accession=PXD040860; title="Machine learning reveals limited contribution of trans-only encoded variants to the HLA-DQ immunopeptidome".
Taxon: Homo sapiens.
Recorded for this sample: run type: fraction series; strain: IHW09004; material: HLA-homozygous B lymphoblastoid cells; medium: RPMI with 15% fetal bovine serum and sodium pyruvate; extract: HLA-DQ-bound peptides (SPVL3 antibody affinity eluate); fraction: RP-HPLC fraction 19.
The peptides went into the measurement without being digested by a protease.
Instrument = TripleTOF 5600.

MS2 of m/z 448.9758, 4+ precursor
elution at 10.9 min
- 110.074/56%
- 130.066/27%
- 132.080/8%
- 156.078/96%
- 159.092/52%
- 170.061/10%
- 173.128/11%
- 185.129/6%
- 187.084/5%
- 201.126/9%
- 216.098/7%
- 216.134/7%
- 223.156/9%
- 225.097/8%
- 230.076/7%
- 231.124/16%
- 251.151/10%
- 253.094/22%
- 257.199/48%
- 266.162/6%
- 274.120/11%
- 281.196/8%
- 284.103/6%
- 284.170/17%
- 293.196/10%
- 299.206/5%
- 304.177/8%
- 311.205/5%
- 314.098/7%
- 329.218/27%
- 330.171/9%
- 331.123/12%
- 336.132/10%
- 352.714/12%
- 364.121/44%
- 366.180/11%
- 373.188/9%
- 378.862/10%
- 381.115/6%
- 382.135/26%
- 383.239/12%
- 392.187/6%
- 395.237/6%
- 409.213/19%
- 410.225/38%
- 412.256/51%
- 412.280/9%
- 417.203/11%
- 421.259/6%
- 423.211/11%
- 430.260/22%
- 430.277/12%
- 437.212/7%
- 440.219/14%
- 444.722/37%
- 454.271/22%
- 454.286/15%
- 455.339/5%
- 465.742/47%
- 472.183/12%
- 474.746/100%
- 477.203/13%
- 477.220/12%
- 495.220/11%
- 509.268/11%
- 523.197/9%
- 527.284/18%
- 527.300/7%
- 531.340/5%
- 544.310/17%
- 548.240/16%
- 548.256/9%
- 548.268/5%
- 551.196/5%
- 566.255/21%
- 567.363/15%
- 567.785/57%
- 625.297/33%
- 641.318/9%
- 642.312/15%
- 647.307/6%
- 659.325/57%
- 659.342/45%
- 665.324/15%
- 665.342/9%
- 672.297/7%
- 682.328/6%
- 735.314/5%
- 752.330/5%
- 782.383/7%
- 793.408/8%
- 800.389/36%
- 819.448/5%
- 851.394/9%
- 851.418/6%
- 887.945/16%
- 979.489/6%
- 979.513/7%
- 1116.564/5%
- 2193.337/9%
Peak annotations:
110.074: imm(H)
156.078: y1
159.092: imm(W)
185.129: int(LA)
216.098: int(TN)
216.134: b2
223.156: int(HL-CO)
225.097: int(DH-CO)
230.076: int(ND)
251.151: int(HL)
253.094: int(DH)
266.162: y2-H2O
284.170: y2
299.206: int(AVK)
311.205: b3-H2O
329.218: b3
330.171: b6²⁺
331.123: int(TND)
352.714: y6²⁺
378.862: y9³⁺
382.135: int(EDH)
383.239: y3
410.225: y7²⁺
412.256: b4-H2O
417.203: y10³⁺
423.211: b7²⁺
430.260: b4
437.212: int(DHLA)
444.722: precursor-NH3⁴⁺
454.271: y4
465.742: y8-H2O²⁺
474.746: y8²⁺
495.220: int(EDHL)
527.284: b5-NH3
544.310: b5
567.363: y5
567.785: y9²⁺
625.297: y10²⁺
641.318: b6-H2O
642.312: b6-NH3
659.342: b6
682.328: y11²⁺
819.448: y7
1116.564: y9-H2O
Proposed peptide: KSLTNDWEDHLAVKH, 0.99
Modifications: none
Error: -9.1 ppm
Share of listed intensity explained: 59%
Bond coverage: 13 of 14
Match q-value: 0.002
Neutral mass: 1791.874 Da
Residues the ladder does not order: K1-S2